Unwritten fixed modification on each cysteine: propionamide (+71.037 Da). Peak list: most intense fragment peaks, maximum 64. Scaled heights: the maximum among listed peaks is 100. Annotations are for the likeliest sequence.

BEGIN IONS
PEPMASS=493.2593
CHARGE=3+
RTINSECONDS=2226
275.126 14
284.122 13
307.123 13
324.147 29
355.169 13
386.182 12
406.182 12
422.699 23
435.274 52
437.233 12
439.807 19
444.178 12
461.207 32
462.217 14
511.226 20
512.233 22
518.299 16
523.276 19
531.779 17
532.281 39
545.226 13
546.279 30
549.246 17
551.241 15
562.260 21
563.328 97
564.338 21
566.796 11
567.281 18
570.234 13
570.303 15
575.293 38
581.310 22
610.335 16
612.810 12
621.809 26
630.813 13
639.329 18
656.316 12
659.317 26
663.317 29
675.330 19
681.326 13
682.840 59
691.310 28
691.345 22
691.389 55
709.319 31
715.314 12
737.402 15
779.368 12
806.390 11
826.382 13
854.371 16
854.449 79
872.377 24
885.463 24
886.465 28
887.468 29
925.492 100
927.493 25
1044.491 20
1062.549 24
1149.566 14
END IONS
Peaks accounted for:
- 435.274: y3 +FLR
- 563.328: y4 +Q
- 691.389: y5 +Q
- 854.449: y6 +Y
- 925.492: y7 +A
- 1062.549: y8 +H
- 531.779: y8++
- 1149.566: y9 +S
- 575.293: y9++
- 639.329: y10++ +Q
- 682.840: y11++ +S
- 630.813: y10-NH3++
Leading candidate: LSQSHAYQQFLR
Probability correct: 0.99
Close rivals: n/a
Modifications: none | Molecular formula: C66H100N20O19 | Monoisotopic mass: 1476.7474 Da | Precursor mass error: +5.9 ppm | Explained intensity: 36% | Bond coverage: 9 of 11 | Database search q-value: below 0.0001 | Organism: Homo sapiens | Neutral mass: 1476.756 Da

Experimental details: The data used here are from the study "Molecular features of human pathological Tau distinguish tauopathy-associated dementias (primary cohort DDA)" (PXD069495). Material from Homo sapiens was analysed. The sample: material: cerebral cortex; clinical group: chronic traumatic encephalopathy; extract: sarkosyl-insoluble fraction. Proteins were proteolysed with trypsin. Acquisition instrument: timsTOF Pro.